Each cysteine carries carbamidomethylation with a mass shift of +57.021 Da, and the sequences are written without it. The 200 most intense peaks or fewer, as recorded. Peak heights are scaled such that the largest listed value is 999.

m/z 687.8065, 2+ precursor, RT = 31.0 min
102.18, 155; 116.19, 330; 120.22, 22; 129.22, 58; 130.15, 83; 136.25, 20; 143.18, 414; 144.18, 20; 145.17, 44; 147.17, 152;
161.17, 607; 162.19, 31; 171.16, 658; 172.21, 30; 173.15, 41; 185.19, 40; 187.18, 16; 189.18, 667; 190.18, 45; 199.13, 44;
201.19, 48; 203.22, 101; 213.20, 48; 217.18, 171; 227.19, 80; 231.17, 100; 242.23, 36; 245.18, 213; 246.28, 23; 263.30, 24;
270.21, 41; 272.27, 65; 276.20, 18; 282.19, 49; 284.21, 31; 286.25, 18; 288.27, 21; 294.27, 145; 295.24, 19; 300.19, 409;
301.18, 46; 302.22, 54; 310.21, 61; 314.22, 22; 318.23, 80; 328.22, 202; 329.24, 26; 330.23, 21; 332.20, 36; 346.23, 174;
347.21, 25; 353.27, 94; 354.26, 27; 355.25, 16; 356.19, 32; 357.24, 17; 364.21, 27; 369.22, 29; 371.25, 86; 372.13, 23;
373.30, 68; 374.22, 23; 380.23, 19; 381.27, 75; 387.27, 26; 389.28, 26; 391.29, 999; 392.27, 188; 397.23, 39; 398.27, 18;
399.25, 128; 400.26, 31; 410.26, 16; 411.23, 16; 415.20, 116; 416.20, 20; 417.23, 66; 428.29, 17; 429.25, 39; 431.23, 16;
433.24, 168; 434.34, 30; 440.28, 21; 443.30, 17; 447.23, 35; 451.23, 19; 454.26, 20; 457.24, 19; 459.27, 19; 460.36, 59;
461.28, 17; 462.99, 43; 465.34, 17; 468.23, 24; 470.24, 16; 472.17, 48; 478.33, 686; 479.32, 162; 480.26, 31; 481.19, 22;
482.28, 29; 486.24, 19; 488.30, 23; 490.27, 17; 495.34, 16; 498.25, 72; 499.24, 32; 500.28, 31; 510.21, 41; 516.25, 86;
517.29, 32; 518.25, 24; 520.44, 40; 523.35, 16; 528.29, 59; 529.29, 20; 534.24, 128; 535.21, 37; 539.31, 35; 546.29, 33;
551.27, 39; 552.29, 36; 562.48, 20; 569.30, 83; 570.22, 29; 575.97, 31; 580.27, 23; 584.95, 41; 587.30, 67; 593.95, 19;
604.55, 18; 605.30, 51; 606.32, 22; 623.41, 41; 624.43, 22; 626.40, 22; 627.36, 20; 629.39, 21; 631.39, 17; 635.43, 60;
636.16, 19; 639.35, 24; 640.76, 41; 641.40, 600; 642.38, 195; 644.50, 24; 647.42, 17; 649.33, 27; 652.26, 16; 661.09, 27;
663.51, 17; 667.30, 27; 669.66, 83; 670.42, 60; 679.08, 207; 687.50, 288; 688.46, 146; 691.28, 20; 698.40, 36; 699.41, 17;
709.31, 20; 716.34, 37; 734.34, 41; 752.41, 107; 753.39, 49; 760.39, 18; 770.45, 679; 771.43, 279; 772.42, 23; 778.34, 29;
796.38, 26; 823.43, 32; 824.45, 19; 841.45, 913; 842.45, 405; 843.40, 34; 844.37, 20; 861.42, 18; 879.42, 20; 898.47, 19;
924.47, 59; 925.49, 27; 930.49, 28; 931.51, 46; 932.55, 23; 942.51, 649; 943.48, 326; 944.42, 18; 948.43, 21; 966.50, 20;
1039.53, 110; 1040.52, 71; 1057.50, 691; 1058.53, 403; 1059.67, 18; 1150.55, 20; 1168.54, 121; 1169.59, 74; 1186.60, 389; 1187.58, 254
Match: STEDTAEYSPFK
Probability: 0.60
Other contenders: something else [0.40]
Peak annotations:
m/z 1057.50: y9

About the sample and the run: Experimental condition: run type: standard. Acquired with HCD fragmentation. No biological sample was used; the peptides were synthesised.